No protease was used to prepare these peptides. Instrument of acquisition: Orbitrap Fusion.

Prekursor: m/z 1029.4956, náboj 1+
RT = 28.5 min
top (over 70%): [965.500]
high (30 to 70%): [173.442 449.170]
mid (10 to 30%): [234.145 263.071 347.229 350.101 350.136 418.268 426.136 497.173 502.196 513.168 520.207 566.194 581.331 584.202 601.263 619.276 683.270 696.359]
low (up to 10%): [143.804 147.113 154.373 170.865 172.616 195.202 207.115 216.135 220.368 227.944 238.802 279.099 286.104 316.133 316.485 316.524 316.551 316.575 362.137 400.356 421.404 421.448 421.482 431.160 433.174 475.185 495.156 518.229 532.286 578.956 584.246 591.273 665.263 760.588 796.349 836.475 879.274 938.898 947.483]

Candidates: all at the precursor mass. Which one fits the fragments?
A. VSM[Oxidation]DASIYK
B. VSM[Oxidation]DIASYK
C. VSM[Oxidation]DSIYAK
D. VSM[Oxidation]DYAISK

Candidate D.

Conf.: 0.99
Labelled peaks: 147.113 = y1, 234.145 = y2, 347.229 = y3, 418.268 = y4, 581.331 = y5, 696.359 = y6, 449.170 = b4, 683.270 = b6, 796.349 = b7, 216.135 = y2-18, 431.160 = b4-18, 619.276 = b6-64, 665.263 = b6-18, 965.500 = precursor-64, 350.101 = internal-SM[Oxidation]D, 350.136 = internal-DYA, 426.136 = internal-M[Oxidation]DY, 497.173 = internal-M[Oxidation]DYA, 513.168 = internal-SM[Oxidation]DY